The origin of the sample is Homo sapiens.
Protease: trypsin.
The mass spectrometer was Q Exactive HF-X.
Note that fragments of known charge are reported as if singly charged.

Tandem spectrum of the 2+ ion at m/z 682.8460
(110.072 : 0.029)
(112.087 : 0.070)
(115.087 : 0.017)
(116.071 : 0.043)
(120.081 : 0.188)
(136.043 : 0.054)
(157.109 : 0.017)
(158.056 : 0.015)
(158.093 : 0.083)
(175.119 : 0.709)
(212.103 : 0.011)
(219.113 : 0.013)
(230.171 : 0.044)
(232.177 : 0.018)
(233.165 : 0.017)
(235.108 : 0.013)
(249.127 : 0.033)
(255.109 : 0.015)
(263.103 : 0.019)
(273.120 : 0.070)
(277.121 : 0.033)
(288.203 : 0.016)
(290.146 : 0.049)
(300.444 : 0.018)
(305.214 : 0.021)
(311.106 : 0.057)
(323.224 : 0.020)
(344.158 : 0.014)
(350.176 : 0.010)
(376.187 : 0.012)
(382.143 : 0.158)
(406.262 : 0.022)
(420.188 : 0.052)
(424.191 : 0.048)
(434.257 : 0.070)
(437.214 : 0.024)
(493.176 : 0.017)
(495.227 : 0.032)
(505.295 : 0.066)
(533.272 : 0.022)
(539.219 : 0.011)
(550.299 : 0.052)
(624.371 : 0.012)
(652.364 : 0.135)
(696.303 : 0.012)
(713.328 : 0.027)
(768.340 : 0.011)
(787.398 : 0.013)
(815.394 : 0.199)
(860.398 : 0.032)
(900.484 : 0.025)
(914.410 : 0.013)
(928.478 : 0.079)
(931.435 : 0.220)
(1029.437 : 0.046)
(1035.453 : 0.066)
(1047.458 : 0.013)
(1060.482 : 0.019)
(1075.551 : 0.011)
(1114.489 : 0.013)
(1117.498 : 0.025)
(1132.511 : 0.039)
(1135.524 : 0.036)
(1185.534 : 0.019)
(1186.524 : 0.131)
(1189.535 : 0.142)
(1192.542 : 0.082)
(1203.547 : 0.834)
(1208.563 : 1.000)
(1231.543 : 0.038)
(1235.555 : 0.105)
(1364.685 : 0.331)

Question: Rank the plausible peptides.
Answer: [+304.2071]-EAFM[+31.9898]LFDR (90%)

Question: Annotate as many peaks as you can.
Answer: imm R-NH3 at 112.087; imm F at 120.081; y1-H2O at 157.109; y1-NH3 at 158.093; y1 at 175.119; y2-NH3 at 273.120; y2 at 290.146; whole tag at 305.214; int. LFD at 376.187; int. AFM[+31.9898] at 382.143; a1 at 406.262; y3-NH3 at 420.188; int. FM[+31.9898]L at 424.191; b1 at 434.257; y3 at 437.214; int. AFM[+31.9898]L at 495.227; b2 at 505.295; y4-NH3 at 533.272; int. M[+31.9898]LFD at 539.219; y4 at 550.299; a3 at 624.371; b3 at 652.364; y5-NH3 at 696.303; y5 at 713.328; a4 at 787.398; b4 at 815.394; y6 at 860.398; a5 at 900.484; y7-NH3 at 914.410; b5 at 928.478; y7 at 931.435; b6 at 1075.551; p at 1364.685

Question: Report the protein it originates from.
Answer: Myosin light chain 3 (MYL3, P08590), residues 56 to 63.

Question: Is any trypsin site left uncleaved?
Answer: It has none.

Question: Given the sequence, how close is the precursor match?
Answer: Against the calculated m/z of 682.8456, the error is +0.6 ppm.

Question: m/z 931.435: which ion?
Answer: mz=931.435; ion=y7; description=the last 7 residues (AFMLFDR), charge 1+